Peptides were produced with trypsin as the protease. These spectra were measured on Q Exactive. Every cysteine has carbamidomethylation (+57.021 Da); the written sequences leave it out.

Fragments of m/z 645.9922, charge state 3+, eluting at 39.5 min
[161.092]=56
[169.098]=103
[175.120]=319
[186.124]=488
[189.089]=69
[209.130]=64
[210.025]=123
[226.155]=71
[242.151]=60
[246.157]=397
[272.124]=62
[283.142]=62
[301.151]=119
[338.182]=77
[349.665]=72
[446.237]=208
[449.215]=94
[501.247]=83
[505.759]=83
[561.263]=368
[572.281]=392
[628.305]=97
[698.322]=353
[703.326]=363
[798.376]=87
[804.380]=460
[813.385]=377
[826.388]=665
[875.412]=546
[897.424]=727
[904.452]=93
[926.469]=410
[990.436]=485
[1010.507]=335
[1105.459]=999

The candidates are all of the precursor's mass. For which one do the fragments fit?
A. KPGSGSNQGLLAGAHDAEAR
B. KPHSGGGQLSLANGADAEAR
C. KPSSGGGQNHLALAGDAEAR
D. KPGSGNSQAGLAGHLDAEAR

Option A. Matched b and y ions by option: 16 for A, 6 for B, 7 for C and 7 for D.

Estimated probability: 0.99
Annotated peaks: 175.120 = y1, 209.130 = b2-NH3, 226.155 = b2, 242.151 = internal LAG, 246.157 = y2, 272.124 = internal AEA, 349.665 = y6^2, 446.237 = y4, 449.215 = y9^2, 505.759 = y10^2, 561.263 = y5, 628.305 = b7, 698.322 = y6, 813.385 = b9, 826.388 = y8, 897.424 = y9, 904.452 = y19^2, 926.469 = b10, 1010.507 = y10
Further peaks fit a co-eluting peptide: GKDDATMAYYR/2 at m/z 645.79, with 186.124 = b2, 301.151 = b3, 338.182 = y2, 501.247 = y3, 572.281 = y4, 703.326 = y5, 875.412 = y7, 990.436 = y8, 1105.459 = y9